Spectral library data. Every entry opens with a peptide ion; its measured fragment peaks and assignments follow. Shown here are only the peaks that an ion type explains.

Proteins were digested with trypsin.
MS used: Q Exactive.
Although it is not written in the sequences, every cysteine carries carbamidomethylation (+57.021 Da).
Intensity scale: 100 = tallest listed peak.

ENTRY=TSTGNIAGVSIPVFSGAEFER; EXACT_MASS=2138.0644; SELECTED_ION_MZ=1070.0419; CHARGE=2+
ProductMz | rel. int. | Annotation
120.081 | 3 | imm(F)
171.077 | 2 | b2-H2O
175.119 | 10 | y1
273.119 | 8 | internal-TGN
329.145 | 2 | b4-H2O
443.191 | 4 | b5-H2O
444.175 | 5 | b5-NH3
451.226 | 2 | y3
557.264 | 2 | b6-NH3
574.281 | 3 | b6
651.309 | 2 | y5
708.330 | 3 | y6
795.360 | 4 | y7
1138.552 | 100 | y10
1338.666 | 57 | y12
1437.720 | 4 | y13
1494.766 | 25 | y14
1565.809 | 31 | y15
END
Conf.: 0.99

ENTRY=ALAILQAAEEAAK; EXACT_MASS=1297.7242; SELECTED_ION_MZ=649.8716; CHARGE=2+
ProductMz | rel. int. | Annotation
101.070 | 9 | imm(Q)
129.103 | 27 | y1-H2O
130.086 | 10 | y1-NH3
147.113 | 25 | y1
157.134 | 77 | a2
173.092 | 5 | internal-AE-CO
185.129 | 100 | b2
200.103 | 5 | internal-QA
201.086 | 11 | internal-AE
218.150 | 12 | y2
242.149 | 9 | internal-LQ
256.166 | 82 | b3
272.125 | 6 | internal-AAE
289.187 | 9 | y3
298.213 | 10 | internal-LAI
313.188 | 15 | internal-LQA
330.130 | 5 | internal-AEE
341.254 | 10 | a4
369.250 | 15 | b4
418.230 | 9 | y4
547.270 | 7 | y5
618.307 | 16 | y6
689.344 | 33 | y7
800.381 | 20 | y8-NH3
817.400 | 16 | y8
930.484 | 38 | y9
END
Conf.: 0.99

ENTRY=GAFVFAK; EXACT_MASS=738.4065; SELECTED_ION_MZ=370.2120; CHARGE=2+
ProductMz | rel. int. | Annotation
101.072 | 32 | a2
101.108 | 1 | imm(K)
120.081 | 100 | imm(F)
129.066 | 9 | b2
129.103 | 29 | y1-H2O
130.087 | 18 | y1-NH3
147.113 | 30 | y1
200.140 | 5 | y2-H2O
201.125 | 4 | y2-NH3
218.151 | 26 | y2
247.145 | 22 | internal-FV
276.135 | 2 | b3
318.181 | 2 | internal-AFV
365.219 | 25 | y3
394.214 | 4 | internal-FVF
464.288 | 14 | y4
611.356 | 6 | y5
END
Conf.: 0.99

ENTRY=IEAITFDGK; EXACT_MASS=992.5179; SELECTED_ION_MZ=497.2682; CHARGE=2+
ProductMz | rel. int. | Annotation
101.108 | 4 | imm(K)
102.056 | 17 | imm(E)
120.082 | 28 | imm(F)
129.103 | 35 | y1-H2O
130.087 | 11 | y1-NH3
147.113 | 17 | y1
173.092 | 4 | internal-EA-CO
186.124 | 10 | y2-H2O
201.086 | 9 | internal-EA
204.135 | 60 | y2
215.140 | 100 | a2
221.129 | 21 | internal-TF-CO
243.135 | 63 | b2
249.124 | 9 | internal-TF
286.176 | 8 | a3
301.151 | 7 | y3-H2O
314.172 | 15 | b3
319.162 | 52 | y3
364.151 | 17 | internal-TFD
448.218 | 5 | y4-H2O
466.231 | 29 | y4
549.267 | 7 | y5-H2O
567.279 | 50 | y5
680.360 | 12 | y6
751.401 | 26 | y7
880.440 | 15 | y8
END
Conf.: 0.99

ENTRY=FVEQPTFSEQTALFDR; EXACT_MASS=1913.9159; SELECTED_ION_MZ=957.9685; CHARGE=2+
ProductMz | rel. int. | Annotation
101.070 | 12 | imm(Q)
102.056 | 4 | imm(E)
120.081 | 59 | imm(F)
171.113 | 6 | internal-PT-CO
175.120 | 29 | y1
181.098 | 7 | internal-PT-H2O
199.109 | 6 | internal-PT
201.123 | 4 | internal-VE-CO
219.150 | 72 | a2
229.118 | 7 | internal-VE
240.099 | 18 | internal-EQ-H2O
247.144 | 41 | b2
258.109 | 9 | internal-EQ
290.145 | 4 | y2
357.177 | 6 | internal-VEQ
358.172 | 2 | b3-H2O
376.187 | 10 | b3
420.188 | 2 | y3-NH3
437.219 | 6 | y3
550.300 | 6 | y4
621.335 | 7 | y5
722.381 | 9 | y6
761.370 | 8 | y13-H2O^2
850.442 | 16 | y7
979.480 | 11 | y8
1066.520 | 33 | y9
1213.592 | 20 | y10
1314.617 | 12 | y11
1393.656 | 7 | y12-H2O
1411.691 | 100 | y12
1522.703 | 3 | y13-NH3
1539.750 | 2 | y13
1668.774 | 2 | y14
END
Conf.: 0.99